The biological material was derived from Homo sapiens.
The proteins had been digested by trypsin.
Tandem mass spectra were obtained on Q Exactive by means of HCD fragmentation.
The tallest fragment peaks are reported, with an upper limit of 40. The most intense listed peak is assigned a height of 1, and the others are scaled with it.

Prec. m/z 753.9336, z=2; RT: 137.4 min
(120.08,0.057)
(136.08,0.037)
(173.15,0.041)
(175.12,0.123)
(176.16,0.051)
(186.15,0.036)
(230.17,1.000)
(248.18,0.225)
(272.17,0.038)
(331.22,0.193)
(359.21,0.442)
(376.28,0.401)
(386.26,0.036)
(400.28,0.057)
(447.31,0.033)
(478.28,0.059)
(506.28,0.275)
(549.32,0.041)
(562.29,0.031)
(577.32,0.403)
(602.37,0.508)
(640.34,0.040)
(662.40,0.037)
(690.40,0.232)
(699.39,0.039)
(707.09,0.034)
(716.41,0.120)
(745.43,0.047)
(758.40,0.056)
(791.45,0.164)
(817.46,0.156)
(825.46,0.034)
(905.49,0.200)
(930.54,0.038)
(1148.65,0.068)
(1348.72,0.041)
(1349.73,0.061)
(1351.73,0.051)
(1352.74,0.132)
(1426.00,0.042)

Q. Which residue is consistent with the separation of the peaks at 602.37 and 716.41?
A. Gap of 114.04 observed, consistent with residue mass 114.04 for asparagine (N).

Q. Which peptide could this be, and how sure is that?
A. (+229.16)-EFALTNPEK(+229.16)
P(correct): 0.99

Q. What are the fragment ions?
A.
376.28  y1
602.37  y3
716.41  y4
817.46  y5
930.54  y6
1148.65  y8
359.21  b1
506.28  b2
577.32  b3
690.40  b4
791.45  b5
905.49  b6
699.39  y4-NH3
331.22  a1
478.28  a2
549.32  a3
662.40  a4
745.43  precursor-NH3²⁺
120.08  F immonium
230.17  cleaved tag

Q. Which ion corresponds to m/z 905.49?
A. m/z 905.49 is labelled b6, which refers to the first 6 residues (EFALTN), charge 1+.

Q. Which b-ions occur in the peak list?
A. b1, b2, b3, b4, b5 and b6.